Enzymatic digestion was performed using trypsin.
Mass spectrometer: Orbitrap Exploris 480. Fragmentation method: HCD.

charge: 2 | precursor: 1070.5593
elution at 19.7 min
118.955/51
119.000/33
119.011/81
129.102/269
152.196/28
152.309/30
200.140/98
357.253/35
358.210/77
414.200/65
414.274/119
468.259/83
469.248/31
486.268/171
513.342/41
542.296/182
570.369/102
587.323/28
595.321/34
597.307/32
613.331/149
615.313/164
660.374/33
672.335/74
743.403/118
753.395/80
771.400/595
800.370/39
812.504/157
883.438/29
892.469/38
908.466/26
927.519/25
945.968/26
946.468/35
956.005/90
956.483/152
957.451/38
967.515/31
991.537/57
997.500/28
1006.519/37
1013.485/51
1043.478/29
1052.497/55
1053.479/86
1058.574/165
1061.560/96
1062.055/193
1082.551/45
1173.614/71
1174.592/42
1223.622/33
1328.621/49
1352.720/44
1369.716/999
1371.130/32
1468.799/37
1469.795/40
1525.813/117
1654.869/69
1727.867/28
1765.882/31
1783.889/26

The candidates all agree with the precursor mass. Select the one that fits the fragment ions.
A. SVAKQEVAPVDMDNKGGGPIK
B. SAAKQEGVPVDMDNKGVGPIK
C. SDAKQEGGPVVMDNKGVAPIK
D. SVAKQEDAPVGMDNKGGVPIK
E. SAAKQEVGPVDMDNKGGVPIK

B - SAAKQEGVPVDMDNKGVGPIK. How many b and y ions does each candidate match? 4 for A, 24 for B, 3 for C, 10 for D and 21 for E.

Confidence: 0.99
Identified fragments: y3 357.253; y4 414.274; y5 513.342; y6 570.369; y8 812.504; y9 927.519; y10 1058.574; y11 1173.614; y13 1369.716; y14 1468.799; y15 1525.813; y16 1654.869; y18++ 956.005; y19++ 991.537; b4 358.210; b5 486.268; b6 615.313; b7 672.335; b8 771.400; b10 967.515; b11 1082.551; b13 1328.621; b18 1783.889; b20++ 997.500; y1-H2O 129.102; y13-NH3 1352.720; b5-H2O 468.259; b5-NH3 469.248; b6-H2O 597.307; b8-H2O 753.395; b18-H2O 1765.882; b18-H2O++ 883.438; p-H2O++ 1061.560; p-NH3++ 1062.055; int AK 200.140; int QEGV 414.200; y14 isotope 1469.795